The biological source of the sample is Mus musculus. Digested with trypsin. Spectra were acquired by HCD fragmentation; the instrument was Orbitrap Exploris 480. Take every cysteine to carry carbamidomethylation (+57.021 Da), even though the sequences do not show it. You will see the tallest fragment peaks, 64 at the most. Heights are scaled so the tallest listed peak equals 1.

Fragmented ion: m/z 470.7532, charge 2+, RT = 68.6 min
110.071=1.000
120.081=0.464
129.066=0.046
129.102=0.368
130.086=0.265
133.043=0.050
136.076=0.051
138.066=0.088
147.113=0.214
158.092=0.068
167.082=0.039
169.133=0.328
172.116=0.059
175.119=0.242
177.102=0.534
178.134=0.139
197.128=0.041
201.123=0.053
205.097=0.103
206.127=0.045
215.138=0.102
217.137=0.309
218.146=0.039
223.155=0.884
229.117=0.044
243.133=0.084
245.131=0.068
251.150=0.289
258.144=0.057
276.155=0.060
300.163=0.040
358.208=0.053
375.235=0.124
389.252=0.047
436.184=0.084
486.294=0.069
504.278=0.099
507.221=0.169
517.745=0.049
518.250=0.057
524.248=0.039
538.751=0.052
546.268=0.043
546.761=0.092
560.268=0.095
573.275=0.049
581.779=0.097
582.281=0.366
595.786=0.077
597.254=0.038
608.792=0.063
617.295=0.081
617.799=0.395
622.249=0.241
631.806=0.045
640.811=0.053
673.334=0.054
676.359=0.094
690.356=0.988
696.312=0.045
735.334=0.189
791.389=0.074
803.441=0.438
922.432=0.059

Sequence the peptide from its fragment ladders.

The uncharged mass of the precursor at m/z 470.7532 (2+) is 939.492 Da.

Reading the y ions from the C-terminus, with water plus a proton (19.018) as the start:
y1 175.119: +156.101 = R
y3 375.235: +200.116 = maybe L/I + S, or T + V; order not shown
y4 504.278: +129.043 = E
y5 690.356: +186.078 = W
y6 803.441: +113.085 = L/I
The last y ion falls 137.06 short of MH+, which corresponds to H

These steps get as far as HLWE{200.116}R, leaving the gaps open. I and L are not distinguished.

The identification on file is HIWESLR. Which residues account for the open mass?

The gap of 200.116 is SL, calculated 200.116.
Whole peptide: calculated 939.493 Da, measured 939.492.

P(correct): 99%
Peak labels: 110.071 = imm(H), 158.092 = y1-NH3, 175.119 = y1, 223.155 = a2, 251.150 = b2, 358.208 = y3-NH3, 375.235 = y3, 504.278 = y4, 673.334 = y5-NH3, 690.356 = y5, 803.441 = y6
Probable co-eluting peptide: GFLDACEK, charge 2, m/z 470.21; its peaks: 147.113 = y1, 205.097 = b2, 276.155 = y2, 436.184 = y3, 507.221 = y4, 622.249 = y5, 735.334 = y6